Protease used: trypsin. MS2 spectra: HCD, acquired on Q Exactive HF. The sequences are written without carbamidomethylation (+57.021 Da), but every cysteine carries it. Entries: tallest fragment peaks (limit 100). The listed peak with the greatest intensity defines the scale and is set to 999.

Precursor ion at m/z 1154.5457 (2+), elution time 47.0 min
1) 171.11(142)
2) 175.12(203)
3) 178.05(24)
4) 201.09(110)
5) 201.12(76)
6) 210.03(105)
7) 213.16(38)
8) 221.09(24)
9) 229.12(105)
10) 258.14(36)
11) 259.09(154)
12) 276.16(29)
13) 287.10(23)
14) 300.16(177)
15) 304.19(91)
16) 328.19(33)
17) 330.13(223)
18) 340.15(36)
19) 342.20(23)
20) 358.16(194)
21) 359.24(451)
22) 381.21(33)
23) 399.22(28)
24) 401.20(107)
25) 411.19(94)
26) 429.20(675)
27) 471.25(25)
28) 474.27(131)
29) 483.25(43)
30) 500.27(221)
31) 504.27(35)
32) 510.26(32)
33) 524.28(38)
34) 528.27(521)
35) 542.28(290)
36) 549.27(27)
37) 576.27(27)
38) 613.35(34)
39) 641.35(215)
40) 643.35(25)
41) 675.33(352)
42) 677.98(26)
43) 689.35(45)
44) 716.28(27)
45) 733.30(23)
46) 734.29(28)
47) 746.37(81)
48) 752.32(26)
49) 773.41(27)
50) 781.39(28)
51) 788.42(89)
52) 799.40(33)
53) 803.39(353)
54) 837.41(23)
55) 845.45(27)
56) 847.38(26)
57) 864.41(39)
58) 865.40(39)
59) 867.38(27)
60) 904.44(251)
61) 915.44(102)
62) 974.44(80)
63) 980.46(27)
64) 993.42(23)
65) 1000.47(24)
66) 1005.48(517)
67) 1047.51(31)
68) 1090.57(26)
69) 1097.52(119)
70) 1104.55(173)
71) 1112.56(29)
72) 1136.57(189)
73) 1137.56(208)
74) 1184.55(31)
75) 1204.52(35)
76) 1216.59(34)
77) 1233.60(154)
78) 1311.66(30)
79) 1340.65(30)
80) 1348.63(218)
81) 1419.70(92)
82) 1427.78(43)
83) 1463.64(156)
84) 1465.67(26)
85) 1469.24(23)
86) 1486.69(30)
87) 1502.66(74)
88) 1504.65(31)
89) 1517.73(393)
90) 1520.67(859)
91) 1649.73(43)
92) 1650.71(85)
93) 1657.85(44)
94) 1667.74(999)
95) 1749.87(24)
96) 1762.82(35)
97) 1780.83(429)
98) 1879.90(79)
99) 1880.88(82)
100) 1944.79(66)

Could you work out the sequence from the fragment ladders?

For precursor m/z 1154.5457 and charge 2+: neutral mass 2307.077 Da.

y series, read from the C-terminus, starting from water plus a proton (19.018):
y2 276.16: +257.14 = tentatively E + K, or R + T, order unknown
y4 504.27: +228.11 = tentatively D + L/I, or E + V, or M + P, order unknown
y6 675.33: +171.06 = tentatively G + N, order unknown
y7 746.37: +71.04 = A
y8 803.39: +57.02 = G
y9 904.44: +101.05 = T
y10 1005.48: +101.04 = T
y11 1104.55: +99.07 = V
y12 1233.60: +129.05 = E
y13 1348.63: +115.03 = D
y14 1463.64: +115.01 = D
y15 1520.67: +57.03 = G
y16 1667.74: +147.07 = F
y17 1780.83: +113.09 = L/I
y18 1879.90: +99.07 = V
Gap between the last y ion and the whole peptide (MH+): 428.18 = an unassigned stretch

b series, read from the N-terminus, starting from a proton (1.007):
b2 171.11: +170.10 = tentatively A + V, or G + L/I, order unknown
b3 300.16: +129.05 = E
b4 429.20: +129.04 = E
b5 528.27: +99.07 = V
b6 641.35: +113.08 = L/I
b7 788.42: +147.07 = F

From these steps alone: [170.10 Da]EEVLFGDDEVTTGA[171.06 Da][228.11 Da][257.14 Da]. I and L are not distinguished.

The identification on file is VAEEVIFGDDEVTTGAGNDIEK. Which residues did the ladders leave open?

VA accounts for the 170.10 gap (calc. 170.106).
GN accounts for the 171.06 gap (calc. 171.064).
DI accounts for the 228.11 gap (calc. 228.111).
EK accounts for the 257.14 gap (calc. 257.138).
Whole peptide: calculated 2307.075 Da, measured 2307.077.

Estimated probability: 0.99
Labelled peaks: 171.11 [b2], 201.09 [internal AE], 201.12 [internal VT], 213.16 [internal VI], 229.12 [internal EV], 258.14 [y2-H2O], 259.09 [internal EE], 276.16 [y2], 287.10 [internal GND], 300.16 [b3], 330.13 [internal AEE], 340.15 [internal EEV-H2O], 342.20 [internal EVI], 358.16 [internal EEV], 401.20 [a4], 411.19 [b4-H2O], 429.20 [b4], 471.25 [internal EEVI], 500.27 [a5], 504.27 [y4], 510.26 [b5-H2O], 528.27 [b5], 613.35 [a6], 641.35 [b6], 675.33 [y6], 746.37 [y7], 788.42 [b7], 803.39 [y8], 904.44 [y9], 1005.48 [y10], 1104.55 [y11], 1233.60 [y12], 1348.63 [y13], 1463.64 [y14], 1502.66 [y15-H2O], 1520.67 [y15], 1649.73 [y16-H2O], 1650.71 [y16-NH3], 1667.74 [y16], 1762.82 [y17-H2O], 1780.83 [y17], 1879.90 [y18]